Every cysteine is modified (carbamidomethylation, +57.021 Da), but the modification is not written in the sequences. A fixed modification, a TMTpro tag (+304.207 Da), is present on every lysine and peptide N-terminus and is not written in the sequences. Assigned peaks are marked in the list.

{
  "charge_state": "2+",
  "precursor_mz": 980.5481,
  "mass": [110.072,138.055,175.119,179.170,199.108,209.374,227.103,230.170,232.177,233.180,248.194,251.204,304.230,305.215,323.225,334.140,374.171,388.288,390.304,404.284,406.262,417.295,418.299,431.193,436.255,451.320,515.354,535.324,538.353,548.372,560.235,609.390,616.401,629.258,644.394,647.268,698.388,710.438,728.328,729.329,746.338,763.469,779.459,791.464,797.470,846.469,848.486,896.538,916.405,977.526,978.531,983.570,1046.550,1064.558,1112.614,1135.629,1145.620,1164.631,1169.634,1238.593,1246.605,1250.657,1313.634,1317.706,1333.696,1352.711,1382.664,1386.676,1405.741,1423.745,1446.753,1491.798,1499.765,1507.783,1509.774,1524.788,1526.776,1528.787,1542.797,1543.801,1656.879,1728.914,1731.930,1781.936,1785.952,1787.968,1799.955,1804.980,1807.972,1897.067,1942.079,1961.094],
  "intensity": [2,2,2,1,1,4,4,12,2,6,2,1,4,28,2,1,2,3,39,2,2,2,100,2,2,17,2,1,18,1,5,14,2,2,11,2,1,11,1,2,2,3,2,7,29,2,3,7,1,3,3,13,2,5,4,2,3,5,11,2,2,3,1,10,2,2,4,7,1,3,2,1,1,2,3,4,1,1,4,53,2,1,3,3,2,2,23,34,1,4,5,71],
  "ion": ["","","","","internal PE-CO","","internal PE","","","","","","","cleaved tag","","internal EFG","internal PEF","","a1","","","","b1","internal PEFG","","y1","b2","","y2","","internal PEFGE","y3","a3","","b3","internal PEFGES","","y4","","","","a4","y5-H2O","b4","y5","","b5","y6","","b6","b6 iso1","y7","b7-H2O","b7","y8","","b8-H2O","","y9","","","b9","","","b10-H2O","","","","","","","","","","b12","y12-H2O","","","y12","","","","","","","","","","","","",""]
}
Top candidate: LPEFGESVSTASK (99%)
Modifications: only the fixed ones
Chemical formula: C75[13C]14H144N16[15N]4O28
Calculated monoisotopic mass: 1959.0810 Da
Intensity explained: 54%
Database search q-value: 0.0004
Protein: Talin-1 isoform X1 (TLN1, A0A9F2WIY9)
Protein positions: 1435-1447
Organism: Python bivittatus
Measured neutral mass: 1959.082 Da
Order taken from the database: none

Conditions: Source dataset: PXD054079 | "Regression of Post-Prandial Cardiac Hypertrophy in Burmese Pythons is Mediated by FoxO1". The sample originates from Python bivittatus. The sample: material: heart ventricle tissue; mixed: pooled feeding timepoints (TMT multiplex). Enzyme: trypsin. The mass spectrometer was Q Exactive HF-X. These are deconvoluted peaks, so an ion of higher charge, the precursor included, can appear at its 1+ m/z.